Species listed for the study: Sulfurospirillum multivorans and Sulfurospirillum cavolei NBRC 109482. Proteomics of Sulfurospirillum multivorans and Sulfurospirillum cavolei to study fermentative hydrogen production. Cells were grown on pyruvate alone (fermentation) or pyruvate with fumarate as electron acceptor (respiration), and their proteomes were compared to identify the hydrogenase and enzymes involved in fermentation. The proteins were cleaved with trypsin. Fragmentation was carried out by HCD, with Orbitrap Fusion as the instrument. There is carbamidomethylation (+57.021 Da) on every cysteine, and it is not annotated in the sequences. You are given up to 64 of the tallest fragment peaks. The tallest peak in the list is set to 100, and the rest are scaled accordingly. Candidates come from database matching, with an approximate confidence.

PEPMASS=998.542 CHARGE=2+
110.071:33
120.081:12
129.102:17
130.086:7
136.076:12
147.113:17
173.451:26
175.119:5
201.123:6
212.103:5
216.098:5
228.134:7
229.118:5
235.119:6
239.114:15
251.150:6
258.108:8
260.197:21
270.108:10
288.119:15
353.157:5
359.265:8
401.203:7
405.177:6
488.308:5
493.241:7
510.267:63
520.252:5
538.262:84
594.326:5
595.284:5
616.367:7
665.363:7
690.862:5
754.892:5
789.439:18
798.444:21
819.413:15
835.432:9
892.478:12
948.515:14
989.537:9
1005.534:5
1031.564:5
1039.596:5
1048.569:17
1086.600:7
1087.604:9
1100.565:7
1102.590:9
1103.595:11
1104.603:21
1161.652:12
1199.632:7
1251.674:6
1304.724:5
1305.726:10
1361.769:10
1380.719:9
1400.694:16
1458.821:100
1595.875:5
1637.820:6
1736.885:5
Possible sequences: {"ASELHPSLLGVFEQEVLK": "confident"}
Chemical formula: C91H146N22O28
Bond coverage: 14 of 17
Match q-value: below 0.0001
Observed mass: 1995.069 Da
Order taken from the database: A1-E3, S7-L8
What each peak is: 110.071 = H immonium, 120.081 = F immonium, 129.102 = y(1)-H2O, 130.086 = y(1)-NH3, 147.113 = y(1), 201.123 = internal SL, 229.118 = internal EV, 235.119 = internal HP, 251.150 = internal LH, 258.108 = internal EQ, 260.197 = y(2), 270.108 = b(3)-H2O, 288.119 = b(3), 359.265 = y(3), 401.203 = b(4), 405.177 = internal FEQ, 488.308 = y(4), 510.267 = a(5), 520.252 = b(5)-H2O, 538.262 = b(5), 616.367 = y(5), 690.862 = b(13)++, 754.892 = b(14)++, 789.439 = y(14)-H2O++, 798.444 = y(14)++, 819.413 = b(15)++, 835.432 = b(8), 892.478 = y(7), 948.515 = b(9), 989.537 = prec-H2O++, 1005.534 = b(10), 1048.569 = y(9), 1086.600 = b(11)-H2O, 1087.604 = b(11)-H2O isotope, 1104.603 = b(11), 1161.652 = y(10), 1251.674 = b(12), 1361.769 = y(12), 1380.719 = b(13), 1458.821 = y(13), 1595.875 = y(14), 1637.820 = b(15), 1736.885 = b(16)